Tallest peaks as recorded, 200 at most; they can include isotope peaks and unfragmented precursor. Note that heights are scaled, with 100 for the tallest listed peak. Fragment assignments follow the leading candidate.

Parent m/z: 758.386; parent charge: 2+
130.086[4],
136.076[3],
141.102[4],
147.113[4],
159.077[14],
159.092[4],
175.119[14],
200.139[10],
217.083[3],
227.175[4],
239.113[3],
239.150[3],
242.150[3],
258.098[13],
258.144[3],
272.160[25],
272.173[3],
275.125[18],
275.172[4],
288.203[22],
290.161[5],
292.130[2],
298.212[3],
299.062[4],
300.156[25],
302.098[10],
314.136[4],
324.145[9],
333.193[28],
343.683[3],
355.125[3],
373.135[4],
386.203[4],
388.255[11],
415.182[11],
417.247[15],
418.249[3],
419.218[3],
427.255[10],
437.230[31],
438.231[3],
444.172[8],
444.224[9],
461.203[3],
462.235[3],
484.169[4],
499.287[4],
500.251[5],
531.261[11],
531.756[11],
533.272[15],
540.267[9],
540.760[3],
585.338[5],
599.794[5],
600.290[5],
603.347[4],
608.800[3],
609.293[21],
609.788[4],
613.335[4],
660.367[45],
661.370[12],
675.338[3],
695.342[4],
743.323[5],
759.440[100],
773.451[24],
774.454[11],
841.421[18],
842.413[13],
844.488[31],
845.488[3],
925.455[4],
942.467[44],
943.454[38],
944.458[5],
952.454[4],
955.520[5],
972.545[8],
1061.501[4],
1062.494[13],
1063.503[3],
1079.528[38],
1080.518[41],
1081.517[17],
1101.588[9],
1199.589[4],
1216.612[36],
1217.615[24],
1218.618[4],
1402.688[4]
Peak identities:
147.113: y1
275.172: y2
388.255: y3
603.347: y5
660.367: y6
773.451: y7
844.488: y8
972.545: y9
1101.588: y10
1216.612: y11
1402.688: y12
300.156: b2
415.182: b3
743.323: b6
130.086: y1-NH3
258.144: y2-NH3
499.287: y4-NH3
585.338: y5-H2O
955.520: y9-NH3
1199.589: y11-NH3
272.160: a2
242.150: ALG internal
355.125: DEQ-H2O internal
373.135: DEQ internal
386.203: LGSQ internal
444.172: DEQA internal
661.370: y6 isotope
774.454: y7 isotope
845.488: y8 isotope
1217.615: y11 isotope
1218.618: y11 2nd isotope
Suggested sequence: IE[+57.0215]DEQALGSQLQK
Reliability: 0.55
Next best: [+57.0215]-IEDEQALGSQLQK, 0.35
Protein: Myosin-7 (Myh7, Q91Z83) | Residues: 1094-1106 | Protein's organism: Mus musculus

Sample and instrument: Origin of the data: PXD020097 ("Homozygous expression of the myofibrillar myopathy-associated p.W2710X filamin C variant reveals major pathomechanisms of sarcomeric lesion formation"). The sample was sourced from Mus musculus. Laser microdissection of type I and II soleus fiber sarcoplasm; formic acid lysis, reduction/alkylation, tryptic digestion; ~200 ng peptides on UltiMate 3000 nano LC coupled to Q Exactive, label-free DDA; Mascot search, spectral counting. Conditions of this sample: material: soleus muscle fiber sarcoplasm, laser-microdissected; extract: tryptic digest. Digestion was done with trypsin. For these measurements the instrument was Q Exactive.